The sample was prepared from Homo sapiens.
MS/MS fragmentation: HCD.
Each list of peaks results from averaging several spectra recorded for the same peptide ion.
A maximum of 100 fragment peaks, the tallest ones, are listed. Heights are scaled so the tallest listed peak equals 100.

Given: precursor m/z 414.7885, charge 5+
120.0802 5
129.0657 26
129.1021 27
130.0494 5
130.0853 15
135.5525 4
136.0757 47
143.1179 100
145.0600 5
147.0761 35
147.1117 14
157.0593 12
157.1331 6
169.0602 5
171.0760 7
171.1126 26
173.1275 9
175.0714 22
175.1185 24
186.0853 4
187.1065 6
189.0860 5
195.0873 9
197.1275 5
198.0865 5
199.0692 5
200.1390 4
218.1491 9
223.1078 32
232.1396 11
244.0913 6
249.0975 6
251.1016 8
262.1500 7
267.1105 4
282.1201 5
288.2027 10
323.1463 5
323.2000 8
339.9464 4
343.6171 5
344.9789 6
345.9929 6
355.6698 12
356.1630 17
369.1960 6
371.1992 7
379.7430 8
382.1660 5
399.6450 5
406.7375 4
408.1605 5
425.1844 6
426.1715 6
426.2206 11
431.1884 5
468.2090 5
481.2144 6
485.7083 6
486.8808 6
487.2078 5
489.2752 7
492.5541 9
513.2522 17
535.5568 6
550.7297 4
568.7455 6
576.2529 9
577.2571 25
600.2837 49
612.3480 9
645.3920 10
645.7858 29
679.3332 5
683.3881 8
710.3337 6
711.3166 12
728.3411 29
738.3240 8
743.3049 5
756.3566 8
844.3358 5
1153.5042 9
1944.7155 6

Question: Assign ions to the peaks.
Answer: 136.08 (Y immonium); 143.12 (a2); 145.06 (internal GS); 147.08 (internal SS-CO); 157.06 (internal SS-H2O); 171.11 (b2); 175.07 (internal SS); 175.12 (y1); 186.09 (internal GQ); 195.09 (internal HG); 223.11 (internal SY-CO); 232.14 (y2); 251.10 (internal SY); 282.12 (internal HGS); 323.15 (internal GQH); 355.67 (y7-H2O 2+); 356.16 (y7-NH3 2+); 369.20 (y3); 426.22 (y4); 468.21 (y9-NH3 2+); 492.55 (y15 3+); 513.25 (y5); 568.75 (y12-NH3 2+); 577.26 (y12 2+); 600.28 (y6); 645.79 (y13 2+); 710.33 (y7-H2O); 711.32 (y7-NH3); 728.34 (y7); 738.32 (y15 2+); 1153.50 (y12)

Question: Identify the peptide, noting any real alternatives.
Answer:
  GLSSSYGQHGSGSHQSSGHGR: firm

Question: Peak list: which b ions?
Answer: b2.

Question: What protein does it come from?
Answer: Hornerin (HRNR, Q86YZ3), residues 747 to 767.